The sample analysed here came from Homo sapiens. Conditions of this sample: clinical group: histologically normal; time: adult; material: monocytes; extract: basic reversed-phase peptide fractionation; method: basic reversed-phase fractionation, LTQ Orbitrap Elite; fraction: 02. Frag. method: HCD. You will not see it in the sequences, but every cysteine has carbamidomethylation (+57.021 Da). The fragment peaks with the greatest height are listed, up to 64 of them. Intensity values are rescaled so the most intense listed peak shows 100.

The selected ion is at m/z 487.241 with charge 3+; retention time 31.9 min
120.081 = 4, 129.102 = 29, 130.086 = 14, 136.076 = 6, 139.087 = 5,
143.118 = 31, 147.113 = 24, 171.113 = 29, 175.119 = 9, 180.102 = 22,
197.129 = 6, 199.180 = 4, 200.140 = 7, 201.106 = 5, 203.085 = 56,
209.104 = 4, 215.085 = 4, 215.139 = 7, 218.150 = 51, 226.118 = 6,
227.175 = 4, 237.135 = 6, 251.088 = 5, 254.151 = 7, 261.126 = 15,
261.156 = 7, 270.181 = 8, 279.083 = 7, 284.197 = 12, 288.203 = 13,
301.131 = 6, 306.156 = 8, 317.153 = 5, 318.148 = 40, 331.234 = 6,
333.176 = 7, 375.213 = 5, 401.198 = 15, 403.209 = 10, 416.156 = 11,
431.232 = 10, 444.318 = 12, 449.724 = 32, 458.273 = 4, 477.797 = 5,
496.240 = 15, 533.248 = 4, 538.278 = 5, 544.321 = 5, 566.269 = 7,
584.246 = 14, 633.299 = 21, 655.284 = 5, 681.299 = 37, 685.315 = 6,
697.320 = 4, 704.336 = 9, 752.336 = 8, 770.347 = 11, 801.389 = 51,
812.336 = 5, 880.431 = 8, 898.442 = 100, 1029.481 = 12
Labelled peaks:
- 147.113: y1 +K
- 218.150: y2 +A
- 333.176: y3 +D
- 496.240: y4 +Y
- 633.299: y5 +H
- 317.153: y5(2+)
- 704.336: y6 +A
- 801.389: y7 +P
- 401.198: y7(2+)
- 898.442: y8 +P
- 449.724: y8(2+)
- 1029.481: y9 +M
- 171.113: b2 +LG
- 284.197: b3 +L
- 431.232: b4 +M(ox)
- 129.102: y1-18
- 130.086: y1-17
- 200.140: y2-18
- 880.431: y8-18
- 143.118: a2
- 209.104: int AH
- 251.088: int M(ox)M-28
- 261.126: int LM(ox)
- 279.083: int M(ox)M
- 301.131: int HY
- 306.156: int PAH
- 318.148: int GLM(ox)
- 403.209: int PPAH
- 416.156: int HYD
- 566.269: int PPAHY
- 584.246: int PAHYD
- 655.284: int PAHYDA
- 681.299: int PPAHYD
- 136.076: imm. Y
Proposed peptides:
#1 LGLM(ox)MPPAHYDAK, secure, 99%
Modifications: oxidation on M4
Molecular formula: C65H102N16O18S2
Calculated mass: 1458.6999 Da
Matched intensity: 72%
Cleavages seen: 11 of 12
From protein: Annexin A6 (ANXA6, P08133)
Protein's organism: Homo sapiens
Precursor neutral mass: 1458.701 Da
Residues whose order the peaks leave open: L1-G2